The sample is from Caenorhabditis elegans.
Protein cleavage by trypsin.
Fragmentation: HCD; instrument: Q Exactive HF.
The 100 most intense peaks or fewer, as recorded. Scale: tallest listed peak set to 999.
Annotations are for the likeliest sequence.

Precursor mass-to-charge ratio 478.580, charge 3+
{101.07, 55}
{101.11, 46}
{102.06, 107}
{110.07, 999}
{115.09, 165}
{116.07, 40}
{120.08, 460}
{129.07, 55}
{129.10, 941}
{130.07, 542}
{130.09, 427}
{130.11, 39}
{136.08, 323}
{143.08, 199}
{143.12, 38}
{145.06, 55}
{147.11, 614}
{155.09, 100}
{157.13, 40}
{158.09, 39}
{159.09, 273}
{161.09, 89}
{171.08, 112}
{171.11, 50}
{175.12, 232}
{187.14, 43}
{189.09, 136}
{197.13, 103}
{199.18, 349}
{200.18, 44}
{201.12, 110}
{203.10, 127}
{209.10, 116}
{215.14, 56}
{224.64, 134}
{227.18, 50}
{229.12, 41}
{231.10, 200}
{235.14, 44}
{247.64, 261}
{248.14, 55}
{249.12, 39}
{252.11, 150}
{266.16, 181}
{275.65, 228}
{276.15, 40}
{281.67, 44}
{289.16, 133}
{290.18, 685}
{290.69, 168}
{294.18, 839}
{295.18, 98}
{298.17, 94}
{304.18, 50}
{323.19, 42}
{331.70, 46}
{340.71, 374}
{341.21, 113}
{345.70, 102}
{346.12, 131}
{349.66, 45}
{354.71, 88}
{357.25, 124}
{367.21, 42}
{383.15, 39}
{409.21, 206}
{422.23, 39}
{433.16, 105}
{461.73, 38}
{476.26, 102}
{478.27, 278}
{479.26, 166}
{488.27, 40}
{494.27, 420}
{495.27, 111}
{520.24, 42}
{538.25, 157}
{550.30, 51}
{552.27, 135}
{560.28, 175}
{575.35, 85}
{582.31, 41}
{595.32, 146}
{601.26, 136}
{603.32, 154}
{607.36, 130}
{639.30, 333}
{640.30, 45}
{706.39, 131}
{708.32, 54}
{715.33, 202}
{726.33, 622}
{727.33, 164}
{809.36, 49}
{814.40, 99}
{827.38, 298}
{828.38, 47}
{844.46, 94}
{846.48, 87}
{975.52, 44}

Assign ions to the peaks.
* 101.11 = K immonium
* 102.06 = E immonium
* 110.07 = H immonium
* 120.08 = F immonium
* 129.10 = y1-H2O
* 130.09 = y1-NH3
* 130.11 = y1-H2O 13C
* 147.11 = y1
* 161.09 = TS-CO internal
* 171.08 = TS-H2O internal
* 187.14 = IT-CO internal
* 189.09 = TS internal
* 197.13 = IT-H2O internal
* 201.12 = LD-CO internal
* 203.10 = TE-CO internal
* 215.14 = IT internal
* 229.12 = LD internal
* 231.10 = TE internal
* 247.64 = b4²⁺
* 266.16 = b2
* 294.18 = y2
* 295.18 = y2 13C
* 304.18 = b5²⁺
* 345.70 = b6-H2O²⁺
* 346.12 = TED internal
* 354.71 = b6²⁺
* 409.21 = y3
* 433.16 = STED internal
* 461.73 = y8-H2O²⁺
* 476.26 = b4-H2O
* 494.27 = b4
* 495.27 = b4 13C
* 520.24 = y4-H2O
* 538.25 = y4
* 607.36 = b5
* 639.30 = y5
* 640.30 = y5 13C
* 708.32 = y6-H2O
* 726.33 = y6
* 727.33 = y6 13C
* 809.36 = y7-H2O
* 827.38 = y7
* 828.38 = y7 13C

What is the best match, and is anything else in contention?
HKLDITSTEDFK
ID confidence: almost certain, 99%

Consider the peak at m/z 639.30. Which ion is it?
At m/z 639.30 the ion is y5, which denotes the last 5 residues (TEDFK), charge 1+.

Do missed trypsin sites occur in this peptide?
The chain stayed uncut after K2, which makes 1.

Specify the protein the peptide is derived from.
T-complex protein 1 subunit epsilon (cct-5, P47209), residues 263 to 274.

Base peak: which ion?
The signal at m/z 110.07 is annotated H immonium: the immonium ion of histidine.